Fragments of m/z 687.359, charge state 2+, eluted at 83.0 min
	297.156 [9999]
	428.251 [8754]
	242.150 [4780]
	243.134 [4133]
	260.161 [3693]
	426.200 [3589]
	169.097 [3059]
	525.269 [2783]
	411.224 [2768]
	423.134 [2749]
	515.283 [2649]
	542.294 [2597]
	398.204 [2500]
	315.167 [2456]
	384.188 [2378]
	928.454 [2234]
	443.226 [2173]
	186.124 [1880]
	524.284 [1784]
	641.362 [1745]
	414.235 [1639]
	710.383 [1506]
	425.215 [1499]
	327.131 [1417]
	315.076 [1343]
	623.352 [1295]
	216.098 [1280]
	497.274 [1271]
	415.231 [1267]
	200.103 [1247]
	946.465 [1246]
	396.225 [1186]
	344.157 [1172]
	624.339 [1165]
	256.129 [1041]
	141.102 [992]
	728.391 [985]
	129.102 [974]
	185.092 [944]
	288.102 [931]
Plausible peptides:
- QSAGVVVSMSPAQL (99%)
Monoisotopic mass: 1372.7021 Da; Share of listed intensity explained: 86%; Taxon: Homo sapiens; Neutral mass: 1372.703 Da; Residues the ladder does not order: Q1-S2, A3-G4, P11-A12, Q13-L14
Matched peaks: 260.161 y2 | 428.251 y4 | 515.283 y5 | 216.098 b2 | 344.157 b4 | 443.226 b5 | 542.294 b6 | 641.362 b7 | 728.391 b8 | 946.465 b10 | 242.150 y2-H2O | 243.134 y2-NH3 | 411.224 y4-NH3 | 497.274 y5-H2O | 327.131 b4-NH3 | 425.215 b5-H2O | 426.200 b5-NH3 | 524.284 b6-H2O | 525.269 b6-NH3 | 623.352 b7-H2O | 624.339 b7-NH3 | 710.383 b8-H2O | 928.454 b10-H2O | 415.231 a5 | 141.102 int(PA-CO) | 169.097 int(PA) | 185.092 int(SP) | 200.103 int(AQ) | 256.129 int(SPA) | 297.156 int(PAQ) | 315.167 int(SAGV) | 384.188 int(SPAQ)

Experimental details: This sample is of Homo sapiens origin. The sample was digested using chymotrypsin. Spectra from Orbitrap Eclipse, fragmentation method HCD.